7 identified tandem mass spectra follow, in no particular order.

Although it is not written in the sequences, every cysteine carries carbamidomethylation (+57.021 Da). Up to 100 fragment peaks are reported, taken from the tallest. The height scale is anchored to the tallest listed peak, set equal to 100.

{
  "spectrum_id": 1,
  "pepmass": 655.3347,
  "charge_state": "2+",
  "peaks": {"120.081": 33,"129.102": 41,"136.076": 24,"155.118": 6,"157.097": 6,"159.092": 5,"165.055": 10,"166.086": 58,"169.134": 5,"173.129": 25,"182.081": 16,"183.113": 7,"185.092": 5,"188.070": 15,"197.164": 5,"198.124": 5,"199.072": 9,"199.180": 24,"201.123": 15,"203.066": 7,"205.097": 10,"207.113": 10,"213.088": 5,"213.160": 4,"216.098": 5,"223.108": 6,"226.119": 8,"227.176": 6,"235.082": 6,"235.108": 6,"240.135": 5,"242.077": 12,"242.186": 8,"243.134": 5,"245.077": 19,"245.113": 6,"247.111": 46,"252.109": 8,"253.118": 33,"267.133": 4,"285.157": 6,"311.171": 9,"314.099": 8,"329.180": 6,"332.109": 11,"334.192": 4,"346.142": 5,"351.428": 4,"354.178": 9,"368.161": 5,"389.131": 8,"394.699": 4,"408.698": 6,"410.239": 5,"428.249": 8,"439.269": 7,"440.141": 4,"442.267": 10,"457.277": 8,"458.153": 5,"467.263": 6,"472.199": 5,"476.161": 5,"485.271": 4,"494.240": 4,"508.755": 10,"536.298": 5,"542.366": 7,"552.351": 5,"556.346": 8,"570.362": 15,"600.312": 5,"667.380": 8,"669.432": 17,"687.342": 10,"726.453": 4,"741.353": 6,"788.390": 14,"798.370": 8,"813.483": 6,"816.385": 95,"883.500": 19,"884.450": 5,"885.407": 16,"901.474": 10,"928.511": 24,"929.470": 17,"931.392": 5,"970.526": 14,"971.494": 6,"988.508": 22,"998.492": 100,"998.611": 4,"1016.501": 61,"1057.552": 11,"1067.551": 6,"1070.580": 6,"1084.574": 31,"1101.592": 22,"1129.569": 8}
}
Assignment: LKGASIVGSDESF
Chance of being right: 99%
Explained intensity: 18% | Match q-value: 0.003 | Precursor neutral mass: 1308.655 Da
Annotated peaks:
120.08  Imm-F
166.09  y1
235.11  y2-H2O
242.19  b2
253.12  y2
439.27  b5-H2O
457.28  b5
542.37  a6
552.35  b6-H2O
570.36  b6
669.43  b7
726.45  b8
813.48  b9
928.51  b10
1057.55  b11

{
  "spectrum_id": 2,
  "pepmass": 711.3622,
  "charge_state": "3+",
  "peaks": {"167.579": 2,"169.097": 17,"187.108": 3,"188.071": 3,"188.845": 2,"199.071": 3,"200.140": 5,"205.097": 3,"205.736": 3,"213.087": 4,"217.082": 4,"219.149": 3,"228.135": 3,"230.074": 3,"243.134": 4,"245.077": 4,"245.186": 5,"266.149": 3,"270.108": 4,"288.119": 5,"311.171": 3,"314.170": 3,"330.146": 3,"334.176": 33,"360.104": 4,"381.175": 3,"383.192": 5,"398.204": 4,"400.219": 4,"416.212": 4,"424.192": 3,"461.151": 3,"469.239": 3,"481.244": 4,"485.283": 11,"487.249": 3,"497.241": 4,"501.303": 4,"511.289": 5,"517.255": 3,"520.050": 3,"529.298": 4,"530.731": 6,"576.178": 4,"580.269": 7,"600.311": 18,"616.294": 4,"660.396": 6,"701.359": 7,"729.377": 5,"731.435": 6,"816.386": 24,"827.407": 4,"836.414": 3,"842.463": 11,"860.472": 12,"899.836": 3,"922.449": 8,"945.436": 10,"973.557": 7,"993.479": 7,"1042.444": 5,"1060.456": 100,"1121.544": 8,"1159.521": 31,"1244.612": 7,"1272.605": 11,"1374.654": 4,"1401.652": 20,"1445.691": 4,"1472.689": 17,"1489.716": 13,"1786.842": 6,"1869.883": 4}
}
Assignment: SRQIDTDEDVIEAKADTLL
Chance of being right: 99%
Explained intensity: 66% | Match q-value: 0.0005 | Precursor neutral mass: 2131.065 Da
Annotated peaks:
199.07  int DT-H2O
200.14  int AK
217.08  int DT
243.13  int IE
245.08  int DE
245.19  y2
270.11  int ADT-H2O
288.12  int ADT
314.17  int IEA
360.10  int DED
400.22  int EAKA
416.21  int KADT
461.15  int DTDE
485.28  b4
530.73  b9++
580.27  b10++
600.31  b5
660.40  y6
701.36  b6
731.44  y7
816.39  b7
827.41  b15-H2O++
836.41  b15++
842.46  y8-H2O
860.47  y8
945.44  b8
973.56  y9
1042.44  b9-H2O
1060.46  b9
1159.52  b10
1244.61  a11
1272.61  b11
1401.65  b12
1472.69  b13
1786.84  b16
1869.88  b17-H2O

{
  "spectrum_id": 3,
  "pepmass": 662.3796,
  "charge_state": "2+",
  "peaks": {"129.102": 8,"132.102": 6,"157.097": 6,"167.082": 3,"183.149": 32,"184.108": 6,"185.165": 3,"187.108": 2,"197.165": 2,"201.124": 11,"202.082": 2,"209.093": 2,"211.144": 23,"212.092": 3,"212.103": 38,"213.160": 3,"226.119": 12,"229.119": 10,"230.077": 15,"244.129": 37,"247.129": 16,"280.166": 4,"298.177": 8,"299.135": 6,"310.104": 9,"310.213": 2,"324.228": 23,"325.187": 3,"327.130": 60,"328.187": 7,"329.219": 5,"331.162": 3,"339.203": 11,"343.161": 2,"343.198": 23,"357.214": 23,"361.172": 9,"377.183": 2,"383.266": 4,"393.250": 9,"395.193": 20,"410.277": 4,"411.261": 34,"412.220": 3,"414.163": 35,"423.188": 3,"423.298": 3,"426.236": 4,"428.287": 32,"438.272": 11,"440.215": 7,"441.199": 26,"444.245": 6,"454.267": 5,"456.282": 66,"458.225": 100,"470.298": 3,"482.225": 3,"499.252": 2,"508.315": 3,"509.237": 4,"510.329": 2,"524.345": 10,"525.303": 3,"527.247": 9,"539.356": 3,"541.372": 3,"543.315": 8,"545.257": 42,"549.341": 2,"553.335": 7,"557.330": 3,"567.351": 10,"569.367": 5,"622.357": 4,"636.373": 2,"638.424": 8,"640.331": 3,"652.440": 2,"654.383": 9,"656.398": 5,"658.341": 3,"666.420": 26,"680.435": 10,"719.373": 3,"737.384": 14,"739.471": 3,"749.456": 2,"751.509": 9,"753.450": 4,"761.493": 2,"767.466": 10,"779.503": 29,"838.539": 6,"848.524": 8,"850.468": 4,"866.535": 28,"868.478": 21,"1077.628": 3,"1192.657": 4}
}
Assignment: KDIVPILSPNDL
Chance of being right: 99%
Explained intensity: 79% | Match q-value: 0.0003 | Precursor neutral mass: 1322.745 Da
Annotated peaks:
132.10  y1
183.15  int PI-CO
184.11  int PN-CO
185.17  int IV-CO
201.12  int LS
202.08  int ND-CO
211.14  int PI
212.10  int PN
213.16  int IV
226.12  b2-H2O
229.12  y2-H2O
230.08  int ND
244.13  b2
247.13  y2
280.17  int LSP-H2O
298.18  int LSP
299.14  int SPN
310.21  int IVP
324.23  int PIL
327.13  int PND
328.19  int DIV
329.22  a3
339.20  b3-H2O
343.16  y3-H2O
357.21  b3
361.17  y3
411.26  int PILS
412.22  int LSPN
414.16  int SPND
423.30  int IVPI
428.29  a4
438.27  b4-H2O
440.22  y4-H2O
441.20  y4-NH3
456.28  b4
458.23  y4
508.32  int PILSP
527.25  y5-H2O
545.26  y5
553.34  b5
622.36  int PILSPN
638.42  a6
640.33  y6-H2O
658.34  y6
666.42  b6
751.51  a7
761.49  b7-H2O
779.50  b7
838.54  a8
848.52  b8-H2O
850.47  y8-H2O
866.54  b8
868.48  y8
1077.63  b10
1192.66  b11

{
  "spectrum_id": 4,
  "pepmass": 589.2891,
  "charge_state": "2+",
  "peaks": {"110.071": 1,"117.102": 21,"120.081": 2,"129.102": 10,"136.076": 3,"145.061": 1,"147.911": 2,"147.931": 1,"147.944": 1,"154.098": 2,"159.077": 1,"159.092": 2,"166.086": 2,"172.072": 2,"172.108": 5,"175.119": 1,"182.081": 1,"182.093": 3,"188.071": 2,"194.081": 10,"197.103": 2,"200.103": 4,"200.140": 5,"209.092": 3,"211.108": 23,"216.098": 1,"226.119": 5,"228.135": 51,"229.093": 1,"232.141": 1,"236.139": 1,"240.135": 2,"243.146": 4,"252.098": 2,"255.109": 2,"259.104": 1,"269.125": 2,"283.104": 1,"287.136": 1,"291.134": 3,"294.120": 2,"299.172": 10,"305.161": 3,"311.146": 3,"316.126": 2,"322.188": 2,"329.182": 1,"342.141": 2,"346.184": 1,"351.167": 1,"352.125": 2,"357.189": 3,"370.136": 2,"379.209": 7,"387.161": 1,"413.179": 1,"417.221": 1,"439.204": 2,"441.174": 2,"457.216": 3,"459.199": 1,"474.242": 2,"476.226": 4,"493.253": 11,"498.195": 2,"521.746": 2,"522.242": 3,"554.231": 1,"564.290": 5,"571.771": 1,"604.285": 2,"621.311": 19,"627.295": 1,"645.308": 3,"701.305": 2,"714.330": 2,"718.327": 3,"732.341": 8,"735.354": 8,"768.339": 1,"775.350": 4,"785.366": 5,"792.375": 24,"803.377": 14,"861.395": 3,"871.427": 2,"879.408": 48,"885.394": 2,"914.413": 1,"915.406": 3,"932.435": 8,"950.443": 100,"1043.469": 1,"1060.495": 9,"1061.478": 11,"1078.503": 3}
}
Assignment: VQASGNGANGRF
Chance of being right: 99%
Explained intensity: 69% | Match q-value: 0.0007 | Precursor neutral mass: 1176.564 Da
Annotated peaks:
120.08  Imm-F
145.06  int SG
159.08  int AS
166.09  y1
172.07  int GN
172.11  int QA-CO
200.10  int QA
200.14  a2
211.11  b2-NH3
216.10  int ASG
228.14  b2
229.09  int GNG
259.10  int SGN
269.13  int QAS-H2O
287.14  int QAS
299.17  b3
305.16  y2-NH3
316.13  int SGNG
322.19  y2
379.21  y3
476.23  y4-NH3
493.25  y4
564.29  y5
604.29  y6-NH3
621.31  y6
718.33  y7-NH3
735.35  y7
775.35  y8-NH3
792.38  y8
861.40  y9-H2O
879.41  y9
932.44  y10-H2O
950.44  y10
1060.50  y11-H2O
1061.48  y11-NH3
1078.50  y11

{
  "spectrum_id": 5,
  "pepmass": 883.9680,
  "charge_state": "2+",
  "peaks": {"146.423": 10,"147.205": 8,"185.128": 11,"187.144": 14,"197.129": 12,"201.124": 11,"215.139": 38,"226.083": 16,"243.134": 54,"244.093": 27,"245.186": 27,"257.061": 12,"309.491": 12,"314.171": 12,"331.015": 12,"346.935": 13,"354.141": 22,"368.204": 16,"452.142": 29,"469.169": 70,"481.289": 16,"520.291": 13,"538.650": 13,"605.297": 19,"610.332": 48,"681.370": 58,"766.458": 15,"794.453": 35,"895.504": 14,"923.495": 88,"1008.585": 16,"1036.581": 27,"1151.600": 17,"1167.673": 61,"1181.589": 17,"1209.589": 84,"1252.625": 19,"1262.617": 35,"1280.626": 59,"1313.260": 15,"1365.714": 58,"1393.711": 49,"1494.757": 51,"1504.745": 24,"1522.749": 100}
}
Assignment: ENQDLPNRIEAIEIL
Chance of being right: 90%
Explained intensity: 72% | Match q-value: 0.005 | Precursor neutral mass: 1765.921 Da
Annotated peaks:
185.13  int AI
215.14  int IE-CO
226.08  b2-H2O
243.13  int IE
244.09  b2
245.19  y2
314.17  int IEA
354.14  b3-H2O
368.20  int PNR
469.17  b4-H2O
481.29  int LPNR
605.30  b10++
610.33  int PNRIE
681.37  int PNRIEA
1167.67  y10
1181.59  a10
1209.59  b10
1252.63  a11
1262.62  b11-H2O
1280.63  b11
1365.71  a12
1393.71  b12
1494.76  a13
1504.75  b13-H2O
1522.75  b13

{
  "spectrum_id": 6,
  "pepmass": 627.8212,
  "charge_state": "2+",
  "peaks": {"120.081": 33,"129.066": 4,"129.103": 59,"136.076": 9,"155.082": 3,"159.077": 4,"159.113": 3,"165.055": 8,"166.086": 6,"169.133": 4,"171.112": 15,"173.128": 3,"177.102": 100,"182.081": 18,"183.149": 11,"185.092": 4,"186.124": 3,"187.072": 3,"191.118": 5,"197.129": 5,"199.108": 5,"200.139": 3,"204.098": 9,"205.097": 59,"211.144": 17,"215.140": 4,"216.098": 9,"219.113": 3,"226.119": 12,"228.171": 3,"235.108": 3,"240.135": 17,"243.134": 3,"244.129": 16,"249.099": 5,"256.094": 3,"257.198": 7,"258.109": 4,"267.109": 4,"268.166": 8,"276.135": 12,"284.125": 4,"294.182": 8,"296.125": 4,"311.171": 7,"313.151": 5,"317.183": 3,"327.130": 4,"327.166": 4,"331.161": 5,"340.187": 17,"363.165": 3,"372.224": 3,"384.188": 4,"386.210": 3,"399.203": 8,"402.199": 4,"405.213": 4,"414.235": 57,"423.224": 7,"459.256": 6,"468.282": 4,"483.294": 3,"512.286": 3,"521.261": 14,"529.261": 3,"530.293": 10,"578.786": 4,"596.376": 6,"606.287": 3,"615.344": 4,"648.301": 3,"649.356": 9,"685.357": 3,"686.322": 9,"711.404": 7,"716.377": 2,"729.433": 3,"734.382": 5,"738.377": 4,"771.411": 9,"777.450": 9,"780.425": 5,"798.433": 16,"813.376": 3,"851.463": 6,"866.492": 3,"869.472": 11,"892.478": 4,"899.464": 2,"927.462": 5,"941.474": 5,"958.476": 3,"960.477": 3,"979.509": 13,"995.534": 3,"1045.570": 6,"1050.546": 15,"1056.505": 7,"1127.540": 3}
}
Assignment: GFASDKKPELY
Chance of being right: 99%
Explained intensity: 40% | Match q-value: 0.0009 | Precursor neutral mass: 1253.628 Da
Annotated peaks:
120.08  Imm-F
136.08  Imm-Y
177.10  a2
182.08  y1
205.10  b2
276.14  b3
313.15  int SDK-H2O
331.16  int SDK
340.19  int PEL
363.17  b4
372.22  int DKK
402.20  int ASDK
459.26  int SDKK
468.28  int KPEL
483.29  int KKPE
521.26  y4
606.29  b6
649.36  y5
716.38  b7-H2O
734.38  b7
777.45  y6
892.48  y7
960.48  b9
979.51  y8
1050.55  y9

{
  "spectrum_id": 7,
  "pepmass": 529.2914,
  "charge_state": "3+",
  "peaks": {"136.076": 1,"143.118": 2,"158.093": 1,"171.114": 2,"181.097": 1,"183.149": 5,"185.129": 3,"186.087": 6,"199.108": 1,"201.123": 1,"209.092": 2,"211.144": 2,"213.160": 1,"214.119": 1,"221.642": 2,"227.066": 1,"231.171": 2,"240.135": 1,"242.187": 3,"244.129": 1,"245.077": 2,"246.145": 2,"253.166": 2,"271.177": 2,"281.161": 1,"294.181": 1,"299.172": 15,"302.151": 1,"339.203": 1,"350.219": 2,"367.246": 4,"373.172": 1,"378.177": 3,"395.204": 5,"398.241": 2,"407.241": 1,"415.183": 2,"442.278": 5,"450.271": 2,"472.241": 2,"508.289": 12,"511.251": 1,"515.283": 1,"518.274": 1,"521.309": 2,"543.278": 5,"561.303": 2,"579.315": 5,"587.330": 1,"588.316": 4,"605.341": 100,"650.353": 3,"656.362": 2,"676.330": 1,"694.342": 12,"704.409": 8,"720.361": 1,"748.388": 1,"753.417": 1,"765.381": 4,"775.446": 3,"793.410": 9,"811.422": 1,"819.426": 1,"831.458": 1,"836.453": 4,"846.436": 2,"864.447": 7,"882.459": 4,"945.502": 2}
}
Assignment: EPLKEDVAVPIRGY
Chance of being right: 90%
Explained intensity: 69% | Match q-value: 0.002 | Precursor neutral mass: 1584.852 Da
Annotated peaks:
136.08  Imm-Y
143.12  int VA-CO
171.11  int VA
183.15  int PL-CO
199.11  a2
209.09  b2-H2O
211.14  int PL
227.07  int ED-H2O
242.19  int LK
245.08  int ED
367.25  int PIR
373.17  int KED
378.18  y3-NH3
395.20  y3
415.18  int EDVA
450.27  b4-H2O
472.24  int KEDV
508.29  y4
579.32  b5-H2O
587.33  b11-H2O++
588.32  y5-NH3
605.34  y5
694.34  b6-H2O
704.41  y6
775.45  y7
793.41  b7-H2O
811.42  b7
864.45  b8-H2O
882.46  b8

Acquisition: Sample from Caenorhabditis elegans. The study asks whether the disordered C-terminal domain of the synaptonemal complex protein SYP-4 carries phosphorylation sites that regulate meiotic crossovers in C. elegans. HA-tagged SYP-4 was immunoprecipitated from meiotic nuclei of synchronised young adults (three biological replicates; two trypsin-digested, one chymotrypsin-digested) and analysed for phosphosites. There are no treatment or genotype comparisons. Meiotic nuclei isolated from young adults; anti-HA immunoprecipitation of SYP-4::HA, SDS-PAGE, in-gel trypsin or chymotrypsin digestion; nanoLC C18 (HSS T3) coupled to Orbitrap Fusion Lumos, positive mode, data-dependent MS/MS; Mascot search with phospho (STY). Proteolysis was carried out with chymotrypsin.